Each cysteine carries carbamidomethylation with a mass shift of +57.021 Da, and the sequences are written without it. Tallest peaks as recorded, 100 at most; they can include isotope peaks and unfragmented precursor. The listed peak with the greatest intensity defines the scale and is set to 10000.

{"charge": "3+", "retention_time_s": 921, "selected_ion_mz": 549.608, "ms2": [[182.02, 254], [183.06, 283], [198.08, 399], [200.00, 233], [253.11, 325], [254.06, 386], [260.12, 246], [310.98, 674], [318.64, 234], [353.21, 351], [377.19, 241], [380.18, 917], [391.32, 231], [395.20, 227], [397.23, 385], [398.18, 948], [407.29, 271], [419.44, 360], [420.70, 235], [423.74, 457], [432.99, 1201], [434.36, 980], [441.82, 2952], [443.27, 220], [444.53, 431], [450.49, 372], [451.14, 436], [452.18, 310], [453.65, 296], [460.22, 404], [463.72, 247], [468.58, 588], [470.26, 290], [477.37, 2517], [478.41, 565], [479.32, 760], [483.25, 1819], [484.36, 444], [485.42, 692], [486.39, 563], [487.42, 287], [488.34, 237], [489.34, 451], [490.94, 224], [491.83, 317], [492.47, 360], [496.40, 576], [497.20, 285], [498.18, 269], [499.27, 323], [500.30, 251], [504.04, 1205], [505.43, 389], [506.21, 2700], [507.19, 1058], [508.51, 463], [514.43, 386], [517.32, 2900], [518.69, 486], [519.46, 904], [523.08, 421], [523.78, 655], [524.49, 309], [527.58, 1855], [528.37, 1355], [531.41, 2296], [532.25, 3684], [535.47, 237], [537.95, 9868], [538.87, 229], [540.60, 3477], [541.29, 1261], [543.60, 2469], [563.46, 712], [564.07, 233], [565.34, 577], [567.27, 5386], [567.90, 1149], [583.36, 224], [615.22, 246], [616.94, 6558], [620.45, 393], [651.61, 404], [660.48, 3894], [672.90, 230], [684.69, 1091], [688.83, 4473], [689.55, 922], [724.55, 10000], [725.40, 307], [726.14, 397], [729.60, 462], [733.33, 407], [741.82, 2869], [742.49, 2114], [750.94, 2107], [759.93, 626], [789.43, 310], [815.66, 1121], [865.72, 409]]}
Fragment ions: y4 at 504.04, y6 at 789.43, y10²⁺ at 567.27, y11²⁺ at 616.94, y12²⁺ at 660.48, y13²⁺ at 688.83, y14²⁺ at 724.55, b9²⁺ at 380.18, b5-NH3 at 398.18, b15-H2O²⁺ at 741.82, b15²⁺ or y15-H2O²⁺ at 750.94, precursor-H2O³⁺ at 543.60
Possible sequences: {"QAAGSVSASVRENQDK": "high, 99%"}
PTMs: none; Theoretical neutral mass: 1645.8020 Da; Matched intensity: 36%; Bonds covered: 8 of 15; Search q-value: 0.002; Source protein: UPF0478 protein YtxG (ytxG, P40779); Organism: Bacillus subtilis; Order not shown by the fragments: Q1-A2, S7-S9, R11-E12, N13-K16

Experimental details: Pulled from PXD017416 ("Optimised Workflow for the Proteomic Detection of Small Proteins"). organism=Bacillus subtilis subsp. subtilis str. 168. Sample conditions: strain: 168 trp+; material: cells; extract: Lys-C digest; method: LTQ Orbitrap Elite, CID. The method of fragmentation was CID. Fragment tolerance: 0.5 m/z.